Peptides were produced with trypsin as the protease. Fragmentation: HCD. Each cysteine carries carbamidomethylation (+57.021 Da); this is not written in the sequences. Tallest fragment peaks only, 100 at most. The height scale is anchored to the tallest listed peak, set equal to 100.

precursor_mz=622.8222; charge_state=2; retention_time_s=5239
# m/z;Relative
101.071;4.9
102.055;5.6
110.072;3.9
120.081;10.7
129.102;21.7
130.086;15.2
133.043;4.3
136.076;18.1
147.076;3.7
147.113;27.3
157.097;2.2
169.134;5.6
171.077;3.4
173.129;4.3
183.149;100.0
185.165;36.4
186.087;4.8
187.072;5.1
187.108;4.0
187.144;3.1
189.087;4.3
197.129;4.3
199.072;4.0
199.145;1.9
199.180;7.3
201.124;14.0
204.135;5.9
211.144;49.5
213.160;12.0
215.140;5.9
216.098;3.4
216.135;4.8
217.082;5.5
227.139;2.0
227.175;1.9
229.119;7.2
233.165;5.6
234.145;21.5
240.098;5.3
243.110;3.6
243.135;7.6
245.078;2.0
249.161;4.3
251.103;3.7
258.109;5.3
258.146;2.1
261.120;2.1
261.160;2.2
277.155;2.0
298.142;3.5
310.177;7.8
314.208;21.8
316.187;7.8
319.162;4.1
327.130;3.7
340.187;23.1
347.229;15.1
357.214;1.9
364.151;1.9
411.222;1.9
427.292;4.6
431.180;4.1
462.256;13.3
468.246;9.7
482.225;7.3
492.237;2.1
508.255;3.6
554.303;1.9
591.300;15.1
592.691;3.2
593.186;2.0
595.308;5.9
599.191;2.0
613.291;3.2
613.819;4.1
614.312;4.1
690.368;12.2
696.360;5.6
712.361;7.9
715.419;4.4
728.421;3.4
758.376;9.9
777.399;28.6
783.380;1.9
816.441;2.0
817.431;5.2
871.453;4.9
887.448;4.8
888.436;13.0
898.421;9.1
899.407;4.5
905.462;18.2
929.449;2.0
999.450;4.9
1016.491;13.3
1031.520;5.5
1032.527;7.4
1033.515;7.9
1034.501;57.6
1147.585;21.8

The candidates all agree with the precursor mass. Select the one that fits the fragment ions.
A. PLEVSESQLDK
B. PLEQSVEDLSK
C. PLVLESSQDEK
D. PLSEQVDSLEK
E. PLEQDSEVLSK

B.

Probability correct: 99%
Peak assignments:
147.113: y1 +K
234.145: y2 +S
347.229: y3 +L
462.256: y4 +D
591.300: y5 +E
690.368: y6 +V
777.399: y7 +S
905.462: y8 +Q
1034.501: y9 +E
1147.585: y10 +L
211.144: b2 +PL
340.187: b3 +E
468.246: b4 +Q
898.421: b8
129.102: y1-H2O
130.086: y1-NH3
216.135: y2-H2O
887.448: y8-H2O
888.436: y8-NH3
1016.491: y9-H2O
183.149: a2
613.819: parent-H2O²⁺
614.312: parent-NH3²⁺
173.129: int(LS-CO)
187.108: int(SV)
201.124: int(LS)
215.140: int(LE-CO)
216.098: int(QS)
217.082: int(ED-CO)
229.119: int(VE)
240.098: int(EQ-H2O)
243.135: int(LE)
245.078: int(ED)
258.109: int(EQ)
431.180: int(SVED)
101.071: immonium Q
102.055: immonium E